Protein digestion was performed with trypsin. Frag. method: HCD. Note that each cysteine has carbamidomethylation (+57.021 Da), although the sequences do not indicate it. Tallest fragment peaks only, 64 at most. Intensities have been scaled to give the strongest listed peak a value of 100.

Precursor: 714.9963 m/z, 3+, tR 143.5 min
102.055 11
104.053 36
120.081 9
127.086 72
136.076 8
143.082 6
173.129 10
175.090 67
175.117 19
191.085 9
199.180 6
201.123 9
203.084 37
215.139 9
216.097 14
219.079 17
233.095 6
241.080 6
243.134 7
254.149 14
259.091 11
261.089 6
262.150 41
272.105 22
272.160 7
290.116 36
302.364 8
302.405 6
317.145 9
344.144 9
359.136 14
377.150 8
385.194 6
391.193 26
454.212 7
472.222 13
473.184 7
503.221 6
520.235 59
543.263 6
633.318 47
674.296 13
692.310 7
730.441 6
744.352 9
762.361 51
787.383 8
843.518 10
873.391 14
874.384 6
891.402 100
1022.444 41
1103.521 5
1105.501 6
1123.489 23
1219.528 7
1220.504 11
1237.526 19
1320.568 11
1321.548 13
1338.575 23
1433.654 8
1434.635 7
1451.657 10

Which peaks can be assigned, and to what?
y1 175.117 | y2 262.150 | y3 391.193 | y4 520.235 | y5 633.318 | y6 762.361 | y7 891.402 | y8 1022.444 | y9 1123.489 | y10 1237.526 | y11 1338.575 | y12 1451.657 | b2 203.084 | b3 290.116 | b7 692.310 | y6-H2O 744.352 | y7-H2O 873.391 | y7-NH3 874.384 | y10-H2O 1219.528 | y10-NH3 1220.504 | y11-H2O 1320.568 | y11-NH3 1321.548 | y12-H2O 1433.654 | y12-NH3 1434.635 | b3-H2O 272.105 | b7-H2O 674.296 | b8-H2O 787.383 | b11-H2O 1103.521 | a2 175.090 | int. SI-CO 173.129 | int. MS-CO 191.085 | int. SI 201.123 | int. LT 215.139 | int. TN 216.097 | int. MS 219.079 | int. TM 233.095 | int. EE-H2O 241.080 | int. EL 243.134 | int. ASI-H2O 254.149 | int. EE 259.091 | int. ME 261.089 | int. ASI 272.160 | int. TNT 317.145 | int. SMAS 377.150 | int. MEEL 503.221 | immonium E 102.055 | immonium M 104.053

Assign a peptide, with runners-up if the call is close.
AMSMASILTNTMEELEESR - 0.99